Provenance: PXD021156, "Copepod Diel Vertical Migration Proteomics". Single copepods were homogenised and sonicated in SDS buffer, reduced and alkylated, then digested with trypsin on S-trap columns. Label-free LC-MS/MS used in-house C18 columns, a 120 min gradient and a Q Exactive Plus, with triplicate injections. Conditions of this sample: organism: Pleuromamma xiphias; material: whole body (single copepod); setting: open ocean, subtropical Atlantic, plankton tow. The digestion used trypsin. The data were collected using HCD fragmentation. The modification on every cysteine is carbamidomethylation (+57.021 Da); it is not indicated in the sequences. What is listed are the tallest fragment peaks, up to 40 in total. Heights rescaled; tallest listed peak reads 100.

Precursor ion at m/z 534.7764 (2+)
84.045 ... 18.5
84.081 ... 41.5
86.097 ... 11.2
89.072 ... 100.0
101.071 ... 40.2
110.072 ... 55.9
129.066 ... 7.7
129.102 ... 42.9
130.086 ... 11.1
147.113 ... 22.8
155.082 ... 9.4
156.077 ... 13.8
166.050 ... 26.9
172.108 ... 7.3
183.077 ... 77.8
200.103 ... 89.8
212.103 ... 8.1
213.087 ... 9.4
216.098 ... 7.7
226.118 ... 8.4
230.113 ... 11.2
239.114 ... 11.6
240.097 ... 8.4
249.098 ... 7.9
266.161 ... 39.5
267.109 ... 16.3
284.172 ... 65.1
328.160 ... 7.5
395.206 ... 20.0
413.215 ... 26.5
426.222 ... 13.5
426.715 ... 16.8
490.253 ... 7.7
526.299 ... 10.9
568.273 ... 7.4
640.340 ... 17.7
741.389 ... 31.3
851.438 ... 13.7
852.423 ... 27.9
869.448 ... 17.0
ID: AQQTNIEHK
Estimated confidence: 99%
Modified residues: none | Elemental formula: C44H73N15O16 | Calculated mass: 1067.5360 Da | Bonds covered: 7 of 8 | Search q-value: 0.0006 | Precursor neutral mass: 1067.538 Da | Residues the ladder does not order: A1-Q2
Fragment assignments:
84.045 ... 18.5 = Imm-E-H2O
84.081 ... 41.5 = Imm-K-NH3
86.097 ... 11.2 = Imm-L/I
89.072 ... 100.0 = ?
101.071 ... 40.2 = Imm-Q
110.072 ... 55.9 = Imm-H
129.066 ... 7.7 = ?
129.102 ... 42.9 = y1-H2O
130.086 ... 11.1 = y1-NH3
147.113 ... 22.8 = y1
155.082 ... 9.4 = ?
156.077 ... 13.8 = ?
166.050 ... 26.9 = ?
172.108 ... 7.3 = a2
183.077 ... 77.8 = b2-NH3
200.103 ... 89.8 = b2
212.103 ... 8.1 = int QT-H2O
213.087 ... 9.4 = ?
216.098 ... 7.7 = int TN
226.118 ... 8.4 = ?
230.113 ... 11.2 = int QT
239.114 ... 11.6 = int EH-CO
240.097 ... 8.4 = ?
249.098 ... 7.9 = int EH-H2O
266.161 ... 39.5 = y2-H2O
267.109 ... 16.3 = int EH
284.172 ... 65.1 = y2
328.160 ... 7.5 = b3
395.206 ... 20.0 = y3-H2O
413.215 ... 26.5 = y3
426.222 ... 13.5 = y7-H2O++
426.715 ... 16.8 = y7-NH3++
490.253 ... 7.7 = y8-H2O++
526.299 ... 10.9 = y4
568.273 ... 7.4 = ?
640.340 ... 17.7 = y5
741.389 ... 31.3 = y6
851.438 ... 13.7 = y7-H2O
852.423 ... 27.9 = y7-NH3
869.448 ... 17.0 = y7